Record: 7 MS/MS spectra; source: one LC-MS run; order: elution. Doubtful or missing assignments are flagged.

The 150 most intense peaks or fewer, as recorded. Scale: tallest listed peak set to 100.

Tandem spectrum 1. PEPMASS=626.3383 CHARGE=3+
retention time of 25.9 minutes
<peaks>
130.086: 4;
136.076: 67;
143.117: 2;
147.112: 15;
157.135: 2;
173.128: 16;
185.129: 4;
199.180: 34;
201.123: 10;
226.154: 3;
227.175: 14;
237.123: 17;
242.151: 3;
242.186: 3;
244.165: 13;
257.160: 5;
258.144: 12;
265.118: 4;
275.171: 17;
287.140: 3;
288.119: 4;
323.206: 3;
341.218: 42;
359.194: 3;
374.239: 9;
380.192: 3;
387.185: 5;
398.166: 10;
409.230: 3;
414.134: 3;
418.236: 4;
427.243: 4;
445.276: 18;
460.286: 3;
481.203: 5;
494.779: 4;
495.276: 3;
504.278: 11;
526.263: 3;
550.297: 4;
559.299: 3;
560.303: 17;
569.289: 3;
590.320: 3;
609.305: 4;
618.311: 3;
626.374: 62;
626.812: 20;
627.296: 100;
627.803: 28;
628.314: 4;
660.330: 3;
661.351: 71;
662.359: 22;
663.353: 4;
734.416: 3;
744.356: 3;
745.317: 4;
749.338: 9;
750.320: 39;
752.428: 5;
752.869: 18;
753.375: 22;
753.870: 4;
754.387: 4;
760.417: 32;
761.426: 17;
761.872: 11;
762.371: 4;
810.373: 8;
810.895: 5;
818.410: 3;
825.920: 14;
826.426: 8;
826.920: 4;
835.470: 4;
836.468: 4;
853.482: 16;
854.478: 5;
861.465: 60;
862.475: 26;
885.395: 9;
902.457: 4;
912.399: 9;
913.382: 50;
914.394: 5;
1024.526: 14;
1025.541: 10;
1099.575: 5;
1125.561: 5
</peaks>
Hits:
* LLKPGN[Deamidated]QTYTVTDAVQK | 0.95
Calculated monoisotopic mass: 1875.9942 Da
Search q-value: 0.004
Protein's organism: Nezara viridula
Fragment ions: {"130.086": "y1-NH3", "136.076": "imm(Y)", "147.112": "y1", "173.128": "int TV-CO", "199.180": "a2", "201.123": "int TV", "226.154": "int KP", "227.175": "b2", "237.123": "int TY-CO", "242.186": "int LK", "257.160": "y2-H2O", "258.144": "y2-NH3", "265.118": "int TY", "275.171": "y2", "288.119": "int TDA", "374.239": "y3", "387.185": "int VTDA", "398.166": "int PGN[Deamidated]Q", "418.236": "b8-H2O++", "427.243": "b8++", "445.276": "y4", "550.297": "b10-H2O++", "559.299": "b10++", "560.303": "y5", "618.311": "y11-H2O++", "661.351": "y6", "662.359": "y6 M+1", "734.416": "b7-H2O", "752.428": "b7", "752.869": "y14-H2O++", "753.375": "y14-H2O++ M+1", "753.870": "y14-H2O++ M+2", "760.417": "y7", "761.426": "y7 M+1", "761.872": "y14++", "762.371": "y14++ M+1", "825.920": "y15++", "826.426": "y15++ M+1", "826.920": "y15++ M+2", "835.470": "b8-H2O", "836.468": "b8-H2O M+1", "853.482": "b8", "854.478": "b8 M+1", "861.465": "y8", "862.475": "y8 M+1", "1024.526": "y9", "1099.575": "b10-H2O"}

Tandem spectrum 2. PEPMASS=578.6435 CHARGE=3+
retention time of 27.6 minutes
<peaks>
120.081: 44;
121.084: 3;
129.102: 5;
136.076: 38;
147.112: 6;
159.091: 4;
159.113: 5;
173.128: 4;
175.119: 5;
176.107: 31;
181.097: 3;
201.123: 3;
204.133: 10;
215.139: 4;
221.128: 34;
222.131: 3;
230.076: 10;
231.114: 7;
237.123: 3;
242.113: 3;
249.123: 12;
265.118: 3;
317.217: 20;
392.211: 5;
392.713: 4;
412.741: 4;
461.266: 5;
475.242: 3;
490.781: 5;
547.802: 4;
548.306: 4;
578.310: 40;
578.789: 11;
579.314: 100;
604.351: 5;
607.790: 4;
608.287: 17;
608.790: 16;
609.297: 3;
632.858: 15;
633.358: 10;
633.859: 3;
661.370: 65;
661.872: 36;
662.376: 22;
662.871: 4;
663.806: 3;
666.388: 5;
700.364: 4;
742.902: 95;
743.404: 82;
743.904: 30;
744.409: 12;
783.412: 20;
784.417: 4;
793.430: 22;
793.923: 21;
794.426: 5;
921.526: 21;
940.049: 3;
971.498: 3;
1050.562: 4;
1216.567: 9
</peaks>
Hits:
* FTYGGLNTGRPVTPPR isolated at M+1 | 0.99
Calculated monoisotopic mass: 1731.9057 Da
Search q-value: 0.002
Protein's organism: Nezara viridula
Fragment ions: {"120.081": "imm(F)", "121.084": "imm(F) M+1", "136.076": "imm(Y)", "173.128": "int VT-CO", "175.119": "y1", "201.123": "int VT", "221.128": "a2", "222.131": "a2 M+1", "231.114": "b2-H2O", "237.123": "int TY-CO", "249.123": "b2", "265.118": "int TY", "490.781": "y9++", "547.802": "y10++", "548.306": "y10++ M+1", "578.310": "parent+++", "604.351": "y11++", "632.858": "y12++", "633.358": "y12++ M+1", "633.859": "y12++ M+2", "661.370": "y13++", "661.872": "y13++ M+1", "662.376": "y13++ M+2", "666.388": "y6", "742.902": "y14++", "743.404": "y14++ M+1", "743.904": "y14++ M+2", "744.409": "y14++ M+3", "793.430": "y15++"}

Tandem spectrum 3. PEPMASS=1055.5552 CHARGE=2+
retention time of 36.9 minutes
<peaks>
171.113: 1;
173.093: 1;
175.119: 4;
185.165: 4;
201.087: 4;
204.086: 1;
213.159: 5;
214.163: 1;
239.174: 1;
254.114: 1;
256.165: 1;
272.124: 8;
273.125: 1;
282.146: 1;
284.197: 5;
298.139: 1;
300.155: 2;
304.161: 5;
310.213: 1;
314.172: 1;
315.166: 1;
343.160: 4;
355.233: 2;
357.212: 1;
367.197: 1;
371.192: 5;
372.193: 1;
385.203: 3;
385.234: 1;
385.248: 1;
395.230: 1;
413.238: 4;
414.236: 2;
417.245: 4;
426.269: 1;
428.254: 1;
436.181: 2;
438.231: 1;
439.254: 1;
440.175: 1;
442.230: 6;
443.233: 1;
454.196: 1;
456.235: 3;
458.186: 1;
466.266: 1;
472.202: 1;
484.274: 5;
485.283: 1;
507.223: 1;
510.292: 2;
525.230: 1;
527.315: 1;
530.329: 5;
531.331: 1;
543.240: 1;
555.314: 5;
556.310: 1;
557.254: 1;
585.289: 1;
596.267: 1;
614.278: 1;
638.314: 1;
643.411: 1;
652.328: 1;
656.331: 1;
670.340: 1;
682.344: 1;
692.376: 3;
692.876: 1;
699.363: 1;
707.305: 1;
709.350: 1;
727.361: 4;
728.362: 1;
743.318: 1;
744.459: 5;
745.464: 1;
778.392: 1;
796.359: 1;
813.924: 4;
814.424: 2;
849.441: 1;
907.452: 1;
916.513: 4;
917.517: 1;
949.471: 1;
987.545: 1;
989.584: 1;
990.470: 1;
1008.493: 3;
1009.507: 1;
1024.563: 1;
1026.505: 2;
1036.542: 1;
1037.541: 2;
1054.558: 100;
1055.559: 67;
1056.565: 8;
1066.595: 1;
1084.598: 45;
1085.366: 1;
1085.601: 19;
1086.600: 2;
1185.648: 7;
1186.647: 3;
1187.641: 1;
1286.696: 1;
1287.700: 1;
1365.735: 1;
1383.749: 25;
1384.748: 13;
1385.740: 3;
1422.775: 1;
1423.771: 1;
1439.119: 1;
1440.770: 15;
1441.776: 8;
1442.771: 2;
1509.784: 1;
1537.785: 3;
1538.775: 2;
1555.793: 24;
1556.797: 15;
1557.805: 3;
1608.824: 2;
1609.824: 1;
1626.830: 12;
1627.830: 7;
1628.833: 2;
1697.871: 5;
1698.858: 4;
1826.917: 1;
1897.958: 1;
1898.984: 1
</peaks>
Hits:
* IVAEAAN[Deamidated]GPTTPAGDTILLER | 0.99
Calculated monoisotopic mass: 2109.0954 Da
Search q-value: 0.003
Protein's organism: Nezara viridula
Fragment ions: {"171.113": "int VA", "173.093": "int AE-CO", "175.119": "y1", "185.165": "a2", "201.087": "int AE", "213.159": "b2", "214.163": "b2 M+1", "254.114": "int AEA-H2O", "272.124": "int AEA", "273.125": "int AEA M+1", "282.146": "int VAE-H2O", "284.197": "b3", "300.155": "int VAE", "304.161": "y2", "343.160": "int AEAA", "371.192": "int VAEA", "372.193": "int VAEA M+1", "395.230": "b4-H2O", "413.238": "b4", "417.245": "y3", "466.266": "b5-H2O", "484.274": "b5", "527.315": "a6", "530.329": "y4", "531.331": "y4 M+1", "555.314": "b6", "643.411": "y5", "652.328": "b7-H2O", "670.340": "b7", "692.376": "y13++", "692.876": "y13++ M+1", "699.363": "a8", "709.350": "b8-H2O", "727.361": "b8", "728.362": "b8 M+1", "744.459": "y6", "745.464": "y6 M+1", "778.392": "y15++", "813.924": "y16++", "814.424": "y16++ M+1", "849.441": "y17++", "907.452": "b10-H2O", "916.513": "y8", "917.517": "y8 M+1", "949.471": "y19++", "987.545": "y9", "1008.493": "b11-H2O", "1026.505": "b11", "1055.559": "parent++", "1066.595": "y10-H2O", "1084.598": "y10", "1085.601": "y10 M+1", "1086.600": "y10 M+2", "1185.648": "y11", "1186.647": "y11 M+1", "1187.641": "y11 M+2", "1286.696": "y12", "1287.700": "y12 M+1", "1365.735": "y13-H2O", "1383.749": "y13", "1384.748": "y13 M+1", "1385.740": "y13 M+2", "1440.770": "y14", "1441.776": "y14 M+1", "1442.771": "y14 M+2", "1537.785": "y15-H2O", "1555.793": "y15", "1556.797": "y15 M+1", "1557.805": "y15 M+2", "1608.824": "y16-H2O", "1609.824": "y16-H2O M+1", "1626.830": "y16", "1627.830": "y16 M+1", "1628.833": "y16 M+2", "1697.871": "y17", "1826.917": "y18", "1897.958": "y19"}

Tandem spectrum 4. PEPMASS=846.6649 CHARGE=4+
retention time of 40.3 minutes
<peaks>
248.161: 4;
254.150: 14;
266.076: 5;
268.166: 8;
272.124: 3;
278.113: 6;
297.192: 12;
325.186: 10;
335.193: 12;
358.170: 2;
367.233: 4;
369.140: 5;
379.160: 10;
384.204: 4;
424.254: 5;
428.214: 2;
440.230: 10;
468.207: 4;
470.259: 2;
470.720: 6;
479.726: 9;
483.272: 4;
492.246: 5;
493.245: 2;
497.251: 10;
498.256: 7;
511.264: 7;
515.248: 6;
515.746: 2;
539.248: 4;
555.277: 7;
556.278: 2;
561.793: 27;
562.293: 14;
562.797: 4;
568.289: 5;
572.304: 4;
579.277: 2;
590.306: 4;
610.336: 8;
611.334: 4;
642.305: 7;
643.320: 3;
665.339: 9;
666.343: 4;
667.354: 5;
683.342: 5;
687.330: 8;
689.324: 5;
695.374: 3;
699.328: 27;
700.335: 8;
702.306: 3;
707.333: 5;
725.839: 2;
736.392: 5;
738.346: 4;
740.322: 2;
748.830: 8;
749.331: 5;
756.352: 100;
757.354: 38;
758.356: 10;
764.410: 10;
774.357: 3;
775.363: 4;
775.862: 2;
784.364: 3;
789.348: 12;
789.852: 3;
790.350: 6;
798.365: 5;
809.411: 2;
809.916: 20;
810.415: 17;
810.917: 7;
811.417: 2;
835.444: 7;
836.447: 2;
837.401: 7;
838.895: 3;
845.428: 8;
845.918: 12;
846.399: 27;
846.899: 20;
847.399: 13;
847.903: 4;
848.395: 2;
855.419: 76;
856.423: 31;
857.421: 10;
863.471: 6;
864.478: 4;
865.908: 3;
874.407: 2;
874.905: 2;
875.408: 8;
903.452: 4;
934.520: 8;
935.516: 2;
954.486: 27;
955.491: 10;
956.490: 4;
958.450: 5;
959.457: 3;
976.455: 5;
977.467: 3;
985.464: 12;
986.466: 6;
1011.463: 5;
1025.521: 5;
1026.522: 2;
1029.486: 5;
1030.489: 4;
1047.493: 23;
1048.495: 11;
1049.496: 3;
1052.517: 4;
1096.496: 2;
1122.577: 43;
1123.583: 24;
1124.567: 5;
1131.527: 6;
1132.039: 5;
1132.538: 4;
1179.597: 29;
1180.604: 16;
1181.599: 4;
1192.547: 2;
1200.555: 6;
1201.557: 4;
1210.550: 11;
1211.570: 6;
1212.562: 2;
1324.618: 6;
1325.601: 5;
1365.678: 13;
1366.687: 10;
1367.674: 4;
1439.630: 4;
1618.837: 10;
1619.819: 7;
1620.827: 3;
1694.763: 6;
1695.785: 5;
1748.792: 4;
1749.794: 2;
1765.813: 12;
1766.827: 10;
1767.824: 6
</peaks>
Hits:
* SLNKEDSTTAYNN[Deamidated]GVVAPGVWGPAVVGGSGYSTK | 0.80
* SLNKEDSTTAYN[Deamidated]NGVVAPGVWGPAVVGGSGYSTK | 0.15
Protein's organism: Nezara viridula
Fragment ions, assuming the first: {"248.161": "y2", "254.150": "int PGV", "268.166": "int VAP", "272.124": "int N[Deamidated]GV", "278.113": "int YN", "325.186": "int VAPG", "335.193": "y3", "367.233": "int VVAP", "424.254": "int PAVVG", "428.214": "y9++", "440.230": "int PGVW", "479.726": "b9-H2O++", "497.251": "int PGVWG", "498.256": "int PGVWG M+1", "515.248": "b10-H2O++", "515.746": "b10-H2O++ M+1", "555.277": "y5", "556.278": "y5 M+1", "561.793": "y12++", "562.293": "y12++ M+1", "562.797": "y12++ M+2", "572.304": "b5", "590.306": "y13++", "642.305": "y6", "683.342": "y14++", "687.330": "b6", "699.328": "y7", "700.335": "y7 M+1", "738.346": "y8-H2O", "740.322": "b14-NH3++", "748.830": "b14++", "749.331": "b14++ M+1", "756.352": "y8", "757.354": "y8 M+1", "758.356": "y8 M+2", "774.357": "b7", "789.348": "b15-H2O++", "789.852": "b15-H2O++ M+1", "790.350": "b15-H2O++ M+2", "798.365": "b15++", "809.916": "y17++", "810.415": "y17++ M+1", "810.917": "y17++ M+2", "811.417": "y17++ M+3", "837.401": "y9-H2O", "838.895": "b16-H2O++", "855.419": "y9", "856.423": "y9 M+1", "857.421": "y9 M+2", "874.407": "b17-H2O++", "874.905": "b17-H2O++ M+1", "875.408": "b8", "954.486": "y10", "955.491": "y10 M+1", "956.490": "y10 M+2", "958.450": "b9-H2O", "959.457": "b9-H2O M+1", "976.455": "b9", "1025.521": "y11", "1026.522": "y11 M+1", "1029.486": "b10-H2O", "1030.489": "b10-H2O M+1", "1047.493": "b10", "1048.495": "b10 M+1", "1049.496": "b10 M+2", "1122.577": "y12", "1123.583": "y12 M+1", "1131.527": "b22++", "1132.039": "b22++ M+1", "1132.538": "b22++ M+2", "1179.597": "y13", "1180.604": "y13 M+1", "1181.599": "y13 M+2", "1192.547": "b11-H2O", "1210.550": "b11", "1365.678": "y14", "1366.687": "y14 M+1", "1439.630": "b13", "1618.837": "y17", "1694.763": "b16", "1748.792": "b17-NH3", "1749.794": "b17-NH3 M+1", "1765.813": "b17", "1766.827": "b17 M+1", "1767.824": "b17 M+2"}

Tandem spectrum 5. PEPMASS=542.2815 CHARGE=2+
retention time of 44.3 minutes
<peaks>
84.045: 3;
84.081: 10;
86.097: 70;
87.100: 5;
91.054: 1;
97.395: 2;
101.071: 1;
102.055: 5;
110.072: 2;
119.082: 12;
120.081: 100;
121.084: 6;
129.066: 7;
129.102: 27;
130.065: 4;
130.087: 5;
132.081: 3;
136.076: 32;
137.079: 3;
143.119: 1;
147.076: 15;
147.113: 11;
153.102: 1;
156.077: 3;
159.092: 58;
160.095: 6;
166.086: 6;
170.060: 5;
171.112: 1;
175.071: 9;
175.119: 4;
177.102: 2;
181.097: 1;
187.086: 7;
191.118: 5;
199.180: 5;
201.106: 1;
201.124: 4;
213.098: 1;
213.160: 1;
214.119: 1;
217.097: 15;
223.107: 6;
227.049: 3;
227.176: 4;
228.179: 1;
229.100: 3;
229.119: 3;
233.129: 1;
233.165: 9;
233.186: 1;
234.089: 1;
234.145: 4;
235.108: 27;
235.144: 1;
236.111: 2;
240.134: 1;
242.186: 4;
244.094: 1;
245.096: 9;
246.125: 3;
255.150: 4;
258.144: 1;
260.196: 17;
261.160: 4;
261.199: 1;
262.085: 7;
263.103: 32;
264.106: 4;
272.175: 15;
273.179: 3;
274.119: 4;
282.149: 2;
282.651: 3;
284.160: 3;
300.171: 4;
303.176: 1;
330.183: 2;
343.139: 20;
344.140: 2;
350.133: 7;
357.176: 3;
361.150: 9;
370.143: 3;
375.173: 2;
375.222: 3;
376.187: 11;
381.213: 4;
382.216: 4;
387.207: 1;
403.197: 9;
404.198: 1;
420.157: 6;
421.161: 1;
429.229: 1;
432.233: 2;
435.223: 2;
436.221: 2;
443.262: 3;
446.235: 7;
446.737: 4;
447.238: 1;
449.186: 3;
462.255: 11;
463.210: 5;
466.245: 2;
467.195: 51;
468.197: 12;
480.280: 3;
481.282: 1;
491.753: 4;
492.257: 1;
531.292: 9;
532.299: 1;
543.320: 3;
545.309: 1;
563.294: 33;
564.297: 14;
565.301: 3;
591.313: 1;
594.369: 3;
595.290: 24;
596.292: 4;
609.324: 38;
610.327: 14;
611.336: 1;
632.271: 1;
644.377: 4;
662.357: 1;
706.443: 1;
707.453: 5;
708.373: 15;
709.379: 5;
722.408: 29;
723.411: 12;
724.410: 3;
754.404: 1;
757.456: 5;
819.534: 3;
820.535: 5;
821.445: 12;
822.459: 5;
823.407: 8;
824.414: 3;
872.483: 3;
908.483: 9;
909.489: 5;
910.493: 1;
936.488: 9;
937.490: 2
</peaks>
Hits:
* SSWIFSDLK isolated at M+1 | 0.99
Calculated monoisotopic mass: 1081.5444 Da
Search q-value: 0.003
Protein's organism: Nezara viridula
Fragment ions: {"84.081": "imm(K-NH3)", "86.097": "imm(L/I)", "87.100": "imm(L/I) M+1", "120.081": "imm(F)", "121.084": "imm(F) M+1", "129.102": "y1-H2O", "130.087": "y1-NH3", "147.076": "a2", "147.113": "y1", "159.092": "imm(W)", "160.095": "imm(W) M+1", "175.071": "b2", "201.124": "int DL-CO", "217.097": "int FS-H2O", "229.119": "int DL", "233.165": "int IF-CO", "235.108": "int FS", "236.111": "int FS M+1", "242.186": "y2-H2O", "246.125": "int SW-CO", "260.196": "y2", "261.160": "int IF", "261.199": "y2 M+1", "272.175": "int WI-CO", "273.179": "int WI-CO M+1", "274.119": "int SW", "300.171": "int WI", "343.139": "b3-H2O", "344.140": "b3-H2O M+1", "350.133": "int FSD", "361.150": "b3", "375.222": "y3", "446.235": "y7-NH3++", "446.737": "y7-NH3++ M+1", "447.238": "int WIF", "462.255": "y4", "591.313": "y5-H2O", "609.324": "y5", "610.327": "y5 M+1", "722.408": "y6", "723.411": "y6 M+1", "724.410": "y6 M+2", "908.483": "y7", "909.489": "y7 M+1", "910.493": "y7 M+2"}

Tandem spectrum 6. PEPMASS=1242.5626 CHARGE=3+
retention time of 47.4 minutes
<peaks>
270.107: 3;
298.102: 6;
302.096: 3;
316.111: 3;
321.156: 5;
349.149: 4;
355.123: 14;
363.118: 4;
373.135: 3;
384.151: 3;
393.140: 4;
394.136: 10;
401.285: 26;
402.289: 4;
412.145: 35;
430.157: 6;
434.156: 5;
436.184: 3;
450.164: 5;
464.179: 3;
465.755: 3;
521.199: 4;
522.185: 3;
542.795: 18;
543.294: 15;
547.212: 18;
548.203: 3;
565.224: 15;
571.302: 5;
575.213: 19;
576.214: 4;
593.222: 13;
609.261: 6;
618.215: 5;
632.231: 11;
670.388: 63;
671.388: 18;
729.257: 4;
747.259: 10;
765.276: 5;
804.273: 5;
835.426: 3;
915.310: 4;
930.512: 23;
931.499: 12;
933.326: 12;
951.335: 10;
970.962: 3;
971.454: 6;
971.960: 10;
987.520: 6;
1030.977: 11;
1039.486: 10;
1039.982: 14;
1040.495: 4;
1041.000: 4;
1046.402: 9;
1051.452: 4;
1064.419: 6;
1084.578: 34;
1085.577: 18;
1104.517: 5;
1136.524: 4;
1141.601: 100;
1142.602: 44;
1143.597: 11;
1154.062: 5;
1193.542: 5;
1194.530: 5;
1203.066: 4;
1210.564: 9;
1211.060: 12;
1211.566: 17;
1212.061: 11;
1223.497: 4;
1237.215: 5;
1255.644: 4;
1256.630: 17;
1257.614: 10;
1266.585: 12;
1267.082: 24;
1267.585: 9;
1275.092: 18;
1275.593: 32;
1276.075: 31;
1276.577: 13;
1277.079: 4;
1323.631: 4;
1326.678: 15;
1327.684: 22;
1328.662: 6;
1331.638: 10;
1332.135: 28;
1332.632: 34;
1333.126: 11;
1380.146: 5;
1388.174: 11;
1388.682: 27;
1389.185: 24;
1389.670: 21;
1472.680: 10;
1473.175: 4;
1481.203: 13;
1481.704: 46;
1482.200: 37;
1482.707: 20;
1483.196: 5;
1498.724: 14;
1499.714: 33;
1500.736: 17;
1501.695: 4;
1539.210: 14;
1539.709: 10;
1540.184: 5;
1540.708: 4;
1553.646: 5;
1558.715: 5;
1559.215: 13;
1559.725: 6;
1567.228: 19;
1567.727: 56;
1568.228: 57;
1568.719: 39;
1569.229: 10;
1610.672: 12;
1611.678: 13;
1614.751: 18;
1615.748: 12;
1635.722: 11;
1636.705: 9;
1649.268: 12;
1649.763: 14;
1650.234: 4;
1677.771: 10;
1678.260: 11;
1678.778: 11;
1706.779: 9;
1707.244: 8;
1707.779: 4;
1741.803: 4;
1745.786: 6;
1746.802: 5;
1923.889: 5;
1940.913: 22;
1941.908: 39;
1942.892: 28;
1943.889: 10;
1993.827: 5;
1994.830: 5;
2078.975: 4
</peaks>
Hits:
* EDAGGYGDGELIENVEHPVMNGDAN[Deamidated]GPGPYPGDLIR | 0.50
* EDAGGYGDGELIENVEHPVMN[Deamidated]GDANGPGPYPGDLIR | 0.40
Protein's organism: Nezara viridula
Fragment ions, assuming the first: {"270.107": "int N[Deamidated]GP", "298.102": "b3-H2O", "302.096": "int DGE", "316.111": "b3", "349.149": "int AGGY", "355.123": "b4-H2O", "373.135": "b4", "393.140": "int GYGD", "401.285": "y3", "402.289": "y3 M+1", "412.145": "b5-H2O", "430.157": "b5", "465.755": "y8++", "542.795": "y10++", "543.294": "y10++ M+1", "565.224": "a6", "571.302": "y11++", "575.213": "b6-H2O", "576.214": "b6-H2O M+1", "593.222": "b6", "632.231": "b7-H2O", "670.388": "y6", "671.388": "y6 M+1", "747.259": "b8-H2O", "765.276": "b8", "804.273": "b9-H2O", "930.512": "y8", "933.326": "b10-H2O", "951.335": "b10", "970.962": "y19++", "987.520": "y9", "1030.977": "y20-NH3++", "1039.486": "y20++", "1039.982": "y20++ M+1", "1046.402": "b11-H2O", "1064.419": "b11", "1084.578": "y10", "1085.577": "y10 M+1", "1141.601": "y11", "1142.602": "y11 M+1", "1143.597": "y11 M+2", "1210.564": "y23++", "1211.060": "y23++ M+1", "1211.566": "y23++ M+2", "1212.061": "y23++ M+3", "1256.630": "y12", "1266.585": "y24-NH3++", "1267.082": "y24-NH3++ M+1", "1267.585": "y24-NH3++ M+2", "1275.092": "y24++", "1275.593": "y24++ M+1", "1327.684": "y13", "1331.638": "y25++", "1332.135": "y25++ M+1", "1332.632": "y25++ M+2", "1333.126": "y25++ M+3", "1388.174": "y26++", "1388.682": "y26++ M+1", "1389.185": "y26++ M+2", "1472.680": "y28-NH3++", "1473.175": "y28-NH3++ M+1", "1481.203": "y28++", "1481.704": "y15-H2O", "1482.707": "y15-H2O M+1", "1499.714": "y15", "1558.715": "y30-NH3++", "1559.215": "y30-NH3++ M+1", "1559.725": "y30-NH3++ M+2", "1567.228": "y30++", "1567.727": "y30++ M+1", "1568.228": "y30++ M+2", "1568.719": "y30++ M+3", "1923.889": "y19-NH3", "1940.913": "y19", "1941.908": "y19 M+1"}

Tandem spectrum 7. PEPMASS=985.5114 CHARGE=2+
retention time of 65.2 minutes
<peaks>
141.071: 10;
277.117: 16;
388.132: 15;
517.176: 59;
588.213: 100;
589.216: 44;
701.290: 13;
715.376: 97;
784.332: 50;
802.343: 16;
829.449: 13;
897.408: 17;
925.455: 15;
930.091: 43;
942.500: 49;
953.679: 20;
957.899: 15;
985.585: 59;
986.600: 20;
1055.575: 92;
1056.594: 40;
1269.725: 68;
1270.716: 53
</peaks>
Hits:
* C[Pyro-carbamidomethyl]PFEAITIINLPSNLER | 0.40
Fragment ions: {"277.117": "int FE", "388.132": "b3", "517.176": "b4", "588.213": "b5", "589.216": "b5 M+1", "701.290": "b6", "715.376": "y6", "784.332": "b7-H2O", "802.343": "b7", "897.408": "b8-H2O", "942.500": "y8", "1055.575": "y9", "1269.725": "y11"}

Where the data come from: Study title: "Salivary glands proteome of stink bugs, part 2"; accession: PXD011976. Biological source: Nezara viridula. Salivary glands from four mature females dissected, crushed and sonicated in extraction buffer; reduced, alkylated, cleaned up with a 2D Clean-Up Kit, digested in solution with trypsin; LC-MS/MS on Q Exactive Plus, positive ion mode. Recorded for this sample: material: salivary glands; sex and stage: mature female; extract: soluble protein extract, trypsin digest. The protease here was trypsin. Which instrument? Q Exactive Plus.